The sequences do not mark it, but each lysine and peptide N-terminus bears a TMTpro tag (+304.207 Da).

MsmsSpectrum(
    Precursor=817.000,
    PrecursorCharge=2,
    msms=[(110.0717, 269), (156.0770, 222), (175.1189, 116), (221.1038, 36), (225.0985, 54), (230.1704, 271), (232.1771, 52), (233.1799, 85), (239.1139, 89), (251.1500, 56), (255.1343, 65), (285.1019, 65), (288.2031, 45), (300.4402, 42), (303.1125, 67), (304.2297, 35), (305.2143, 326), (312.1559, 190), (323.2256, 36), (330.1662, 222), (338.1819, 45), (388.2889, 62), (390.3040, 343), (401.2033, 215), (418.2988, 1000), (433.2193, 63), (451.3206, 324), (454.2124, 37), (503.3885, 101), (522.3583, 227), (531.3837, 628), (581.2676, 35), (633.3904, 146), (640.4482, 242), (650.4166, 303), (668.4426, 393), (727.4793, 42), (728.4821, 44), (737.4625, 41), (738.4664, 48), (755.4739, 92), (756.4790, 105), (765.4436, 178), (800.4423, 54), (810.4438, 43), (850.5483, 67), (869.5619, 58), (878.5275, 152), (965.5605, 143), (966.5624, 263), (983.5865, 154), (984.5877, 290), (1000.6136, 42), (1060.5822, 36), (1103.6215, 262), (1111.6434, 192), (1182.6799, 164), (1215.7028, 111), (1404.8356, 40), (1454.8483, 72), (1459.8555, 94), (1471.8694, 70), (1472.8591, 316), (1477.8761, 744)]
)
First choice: LLHSLDQAK (very high)
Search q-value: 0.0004; Stretches of unproven order: none
Peak labels:
418.2988 → b1+
531.3837 → b2+
668.4426 → b3+
390.3040 → a1+
305.2143 → whole tag
451.3206 → y1+
650.4166 → y3+
110.0717 → immonium H
640.4482 → a3+
522.3583 → y2+
1111.6434 → b7+
765.4436 → y4+
1182.6799 → b8+
983.5865 → b6+
878.5275 → y5+
633.3904 → y3-NH3+
965.5605 → y6+
1215.7028 → y8+
503.3885 → a2+
755.4739 → b4+
850.5483 → b5-H2O+
251.1500 → LH internal
225.0985 → HS internal
338.1819 → LHS internal
727.4793 → a4+
737.4625 → b4-H2O+

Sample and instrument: The sample comes from Homo sapiens. The digest was prepared with trypsin. MS used: Q Exactive HF-X. Fragments with a clear isotope pattern were recalculated as singly charged ions.